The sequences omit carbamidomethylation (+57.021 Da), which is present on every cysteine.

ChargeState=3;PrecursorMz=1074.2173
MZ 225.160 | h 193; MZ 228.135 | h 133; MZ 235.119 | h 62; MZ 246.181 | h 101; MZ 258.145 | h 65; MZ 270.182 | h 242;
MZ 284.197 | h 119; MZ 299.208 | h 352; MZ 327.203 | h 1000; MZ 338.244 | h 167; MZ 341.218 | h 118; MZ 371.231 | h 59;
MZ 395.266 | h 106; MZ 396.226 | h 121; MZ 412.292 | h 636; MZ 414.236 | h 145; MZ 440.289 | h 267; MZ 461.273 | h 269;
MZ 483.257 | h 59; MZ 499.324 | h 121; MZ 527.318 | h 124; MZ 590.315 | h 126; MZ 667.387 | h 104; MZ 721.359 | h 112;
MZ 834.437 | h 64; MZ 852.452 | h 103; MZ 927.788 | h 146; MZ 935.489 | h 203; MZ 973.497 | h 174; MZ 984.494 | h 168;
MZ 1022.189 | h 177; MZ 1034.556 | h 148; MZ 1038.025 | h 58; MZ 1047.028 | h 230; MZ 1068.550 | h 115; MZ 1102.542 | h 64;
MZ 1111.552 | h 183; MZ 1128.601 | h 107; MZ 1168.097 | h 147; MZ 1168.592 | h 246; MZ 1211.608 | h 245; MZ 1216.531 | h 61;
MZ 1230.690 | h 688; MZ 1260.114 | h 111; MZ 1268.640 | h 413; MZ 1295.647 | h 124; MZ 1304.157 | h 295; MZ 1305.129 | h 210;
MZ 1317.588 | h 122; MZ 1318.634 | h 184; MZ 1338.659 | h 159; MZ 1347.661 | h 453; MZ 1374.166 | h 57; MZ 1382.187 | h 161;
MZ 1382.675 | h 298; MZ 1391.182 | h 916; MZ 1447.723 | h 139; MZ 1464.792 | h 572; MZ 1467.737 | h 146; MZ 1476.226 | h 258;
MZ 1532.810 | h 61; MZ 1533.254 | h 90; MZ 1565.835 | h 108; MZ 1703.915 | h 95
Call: GVLGLSSANSLEFNEHTPHPVVTLMESQVK [99%]
PTMs: none
Formula: C141H226N38O46S
Calculated monoisotopic mass: 3219.6234 Da
Matched intensity: 84%
Bonds covered: 22 of 29
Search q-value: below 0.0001
Source protein: CTP synthase (pyrG, Q1DDB7)
Observed mass: 3219.630 Da
Order taken from the database: G1-V2, N14-H16, P18-H19, P20-V21, S27-Q28, V29-K30
Peak identities:
228.135: internal QV
235.119: internal PH
246.181: y2
258.145: internal GLS
270.182: b3
284.197: internal LGL
299.208: a4
327.203: b4
371.231: internal LGLS
412.292: a5
440.289: b5
461.273: y4
499.324: a6
527.318: b6
590.315: y5
667.387: b8-H2O
721.359: y6
834.437: y7
935.489: y8
973.497: y17^2+
984.494: y27^3+
1022.189: y28^3+
1034.556: y9
1038.025: y18-H2O^2+
1047.028: y18^2+
1068.550: prec-NH3^3+
1102.542: y19-H2O^2+
1111.552: y19^2+
1128.601: b12
1168.097: y20^2+
1168.592: y20^2+ iso1
1211.608: y21^2+
1230.690: y11
1260.114: y22-NH3^2+
1268.640: y22^2+
1295.647: y23-NH3^2+
1304.157: y23^2+
1338.659: y24-H2O^2+
1347.661: y24^2+
1382.187: y25-H2O^2+
1382.675: y25-NH3^2+
1391.182: y25^2+
1447.723: y26^2+
1464.792: y13
1467.737: y27-NH3^2+
1476.226: y27^2+
1565.835: y14

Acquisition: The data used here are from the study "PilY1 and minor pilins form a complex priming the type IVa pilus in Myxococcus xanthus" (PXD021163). The biological material was derived from Myxococcus xanthus DK 1622. Sample conditions: strain: DK1622 derivative. Proteins were cut into peptides with trypsin. The data come from Q Exactive.